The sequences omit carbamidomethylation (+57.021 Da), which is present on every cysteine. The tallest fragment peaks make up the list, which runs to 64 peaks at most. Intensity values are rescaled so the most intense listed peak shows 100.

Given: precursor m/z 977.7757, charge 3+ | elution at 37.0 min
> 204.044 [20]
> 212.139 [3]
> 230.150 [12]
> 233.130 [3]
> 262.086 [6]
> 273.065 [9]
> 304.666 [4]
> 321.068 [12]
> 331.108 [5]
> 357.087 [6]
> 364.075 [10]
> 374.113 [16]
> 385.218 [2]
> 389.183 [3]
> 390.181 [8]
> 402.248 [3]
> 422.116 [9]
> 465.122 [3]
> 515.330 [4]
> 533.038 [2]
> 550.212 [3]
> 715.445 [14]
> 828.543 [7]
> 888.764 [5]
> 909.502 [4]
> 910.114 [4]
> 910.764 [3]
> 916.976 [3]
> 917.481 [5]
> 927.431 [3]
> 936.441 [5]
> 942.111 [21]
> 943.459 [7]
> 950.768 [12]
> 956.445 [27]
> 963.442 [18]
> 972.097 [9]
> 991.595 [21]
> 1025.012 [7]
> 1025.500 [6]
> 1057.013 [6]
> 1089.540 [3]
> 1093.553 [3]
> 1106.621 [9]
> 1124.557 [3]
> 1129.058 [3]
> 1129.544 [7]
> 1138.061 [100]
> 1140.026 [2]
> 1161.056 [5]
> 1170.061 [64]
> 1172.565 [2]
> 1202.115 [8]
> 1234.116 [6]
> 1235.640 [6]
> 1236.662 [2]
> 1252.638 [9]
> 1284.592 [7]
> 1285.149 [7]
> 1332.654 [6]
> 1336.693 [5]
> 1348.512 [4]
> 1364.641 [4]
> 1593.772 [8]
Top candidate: [+43.0058]-CCTKPESERM[+15.9949]PCTEDYLSLILNR
Confidence: 0.90
Formula: C119H195N35O43S4; Calculated monoisotopic mass: 2930.3031 Da; Error: +0.7 ppm; Cleavages seen: 14 of 22; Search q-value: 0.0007; Protein: Albumin (ALB, P02769); Protein positions: 460-482; Species: Bos taurus; Precursor neutral mass: 2930.305 Da; Residues the ladder does not order: P5-E6, S7-M10, P11-C12, S18-L19, L21-R23
Peaks accounted for:
204.044: b1
364.075: b2
385.218: y3-NH3
390.181: internal CTK
402.248: y3
465.122: b3
515.330: y4
715.445: y6
828.543: y7
956.445: prec-CH4SO+++
972.097: prec-NH3+++
991.595: y8
1025.012: y17-CH4SO++
1057.013: y17++
1106.621: y9
1138.061: y19-CH4SO++
1161.056: y19-H2O++
1170.061: y19++
1234.116: y20++
1235.640: y10
1336.693: y11
1364.641: y22++
1593.772: y13

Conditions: The sample was obtained from Homo sapiens. Sample details: material: cell lysate GST pull-down; extract: GST affinity purification, tryptic peptides. Digestion protease: trypsin. Fragmentation by HCD; spectra measured on Q Exactive.